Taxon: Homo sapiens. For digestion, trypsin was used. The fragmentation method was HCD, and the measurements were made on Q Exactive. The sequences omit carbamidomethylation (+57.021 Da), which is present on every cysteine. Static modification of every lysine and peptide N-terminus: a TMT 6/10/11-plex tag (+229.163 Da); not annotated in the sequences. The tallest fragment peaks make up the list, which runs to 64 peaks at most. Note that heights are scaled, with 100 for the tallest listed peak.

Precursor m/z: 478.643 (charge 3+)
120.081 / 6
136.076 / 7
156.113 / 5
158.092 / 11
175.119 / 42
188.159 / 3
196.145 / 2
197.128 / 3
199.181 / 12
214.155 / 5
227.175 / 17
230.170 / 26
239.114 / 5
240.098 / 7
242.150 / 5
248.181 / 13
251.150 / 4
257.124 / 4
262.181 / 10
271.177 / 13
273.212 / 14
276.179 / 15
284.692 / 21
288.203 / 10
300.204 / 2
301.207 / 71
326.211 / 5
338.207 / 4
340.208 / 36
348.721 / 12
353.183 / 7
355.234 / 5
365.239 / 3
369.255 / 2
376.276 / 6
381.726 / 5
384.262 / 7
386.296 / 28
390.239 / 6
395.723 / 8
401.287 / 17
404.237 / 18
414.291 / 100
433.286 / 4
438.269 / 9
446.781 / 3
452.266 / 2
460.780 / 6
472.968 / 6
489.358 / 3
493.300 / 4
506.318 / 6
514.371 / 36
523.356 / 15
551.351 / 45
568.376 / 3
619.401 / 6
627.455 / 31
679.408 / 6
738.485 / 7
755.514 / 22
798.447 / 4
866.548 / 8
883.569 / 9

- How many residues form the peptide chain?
  Residues: 10.

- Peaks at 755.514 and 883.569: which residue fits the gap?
  Observed difference: 128.055. Matching residue: glutamine (Q). Residue mass: 128.059.

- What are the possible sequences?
  #1 AIHQQILLLR, 0.99

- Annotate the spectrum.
  b2 (414.291) | b1 (301.207) | b3 (551.351) | y1 (175.119) | b4++ (340.208) | y4 (514.371) | y5 (627.455) | a2 (386.296) | intact tag (230.170) | y6 (755.514) | b5++ (404.237) | y3 (401.287) | int(IL) (227.175) | a3 (523.356) | b3++ (276.179) | a1 (273.212) | y2-NH3 (271.177) | int(IL-CO) (199.181) | y1-NH3 (158.092) | y2 (288.203) | y7 (883.569) | y7-NH3 (866.548) | b5-NH3++ (395.723) | y3-NH3 (384.262) | y6-NH3 (738.485) | p-NH3+++ (472.968) | b6++ (460.780) | b4 (679.408) | int(QIL) (355.234) | int(QI) (242.150) | int(QI-CO) (214.155) | int(IH) (251.150) | int(QQ) (257.124) | b6-NH3++ (452.266)

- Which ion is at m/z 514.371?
  m/z: 514.371 | Ion: y4 | Description: the last 4 residues (LLLR), charge 1+

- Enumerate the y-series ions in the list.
  y1, y2, y3, y4, y5, y6 and y7.

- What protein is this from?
  TBC1 domain family member 4 (TBC1D4, O60343), residues 846 to 855.

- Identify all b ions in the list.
  b1, b2, b3, b4, b5 and b6.